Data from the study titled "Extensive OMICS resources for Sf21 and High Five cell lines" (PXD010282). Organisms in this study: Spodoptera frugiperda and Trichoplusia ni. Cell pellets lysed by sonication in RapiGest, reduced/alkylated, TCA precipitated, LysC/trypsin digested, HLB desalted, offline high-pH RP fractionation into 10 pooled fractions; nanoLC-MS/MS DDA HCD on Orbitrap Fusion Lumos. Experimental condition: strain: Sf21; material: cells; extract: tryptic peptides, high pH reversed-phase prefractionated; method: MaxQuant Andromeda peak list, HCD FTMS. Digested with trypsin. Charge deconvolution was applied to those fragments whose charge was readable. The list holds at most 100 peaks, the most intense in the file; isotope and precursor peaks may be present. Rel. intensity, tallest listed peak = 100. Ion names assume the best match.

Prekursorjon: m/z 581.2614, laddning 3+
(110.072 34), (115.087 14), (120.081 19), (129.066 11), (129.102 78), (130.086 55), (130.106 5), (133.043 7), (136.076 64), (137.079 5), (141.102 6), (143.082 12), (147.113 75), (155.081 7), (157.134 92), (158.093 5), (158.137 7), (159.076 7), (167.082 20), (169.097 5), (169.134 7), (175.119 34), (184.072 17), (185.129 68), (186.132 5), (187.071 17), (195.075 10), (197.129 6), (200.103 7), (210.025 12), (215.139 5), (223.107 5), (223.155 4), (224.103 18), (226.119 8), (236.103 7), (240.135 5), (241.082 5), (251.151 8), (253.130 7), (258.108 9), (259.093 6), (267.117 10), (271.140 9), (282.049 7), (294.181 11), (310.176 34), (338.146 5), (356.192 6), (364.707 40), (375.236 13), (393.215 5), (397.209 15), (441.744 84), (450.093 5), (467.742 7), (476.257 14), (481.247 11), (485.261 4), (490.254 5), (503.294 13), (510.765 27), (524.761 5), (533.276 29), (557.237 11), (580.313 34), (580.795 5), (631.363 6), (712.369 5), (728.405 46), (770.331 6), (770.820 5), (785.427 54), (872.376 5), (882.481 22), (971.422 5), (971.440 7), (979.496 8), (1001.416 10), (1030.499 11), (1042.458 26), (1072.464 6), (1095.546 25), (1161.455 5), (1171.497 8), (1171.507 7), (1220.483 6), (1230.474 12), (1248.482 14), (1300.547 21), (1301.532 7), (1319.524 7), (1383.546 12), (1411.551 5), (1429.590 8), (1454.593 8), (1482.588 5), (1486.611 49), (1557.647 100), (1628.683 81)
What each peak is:
ion	m/z
y1 +K	147.113
y2 +Y	310.176
y3 +S	397.209
y4 +C[+57.0215]	557.237
y7 +REE	971.422
y8 +A	1042.458
y9 +E	1171.507
y10 +E	1300.547
y11 +E	1429.590
y12 +G	1486.611
y13 +A	1557.647
y14 +A	1628.683
b2 +IA	185.129
y1-H2O	129.102
y1-NH3	130.086
y13-NH3(2+)	770.820
a2	157.134
int. AA-CO	115.087
int. AG	129.066
int. AA	143.082
int. GE-CO	159.076
int. GE	187.071
int. AAG	200.103
int. EE-H2O	241.082
int. AGE	258.108
int. EE	259.093
immonium C(cam)	133.043
immonium Y	136.076
y1-H2O+i	130.106
immonium Y+i	137.079
a2+i	158.137
b2+i	186.132
Proposed peptides:
  IAAGEEEAREEC[+57.0215]SYK (prob. 99%)
PTMs: carbamidomethylation on C12
Mass error: -0.1 ppm
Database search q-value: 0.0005
Observed mass: 1740.762 Da
Order not fixed by the main ion series: R9-E11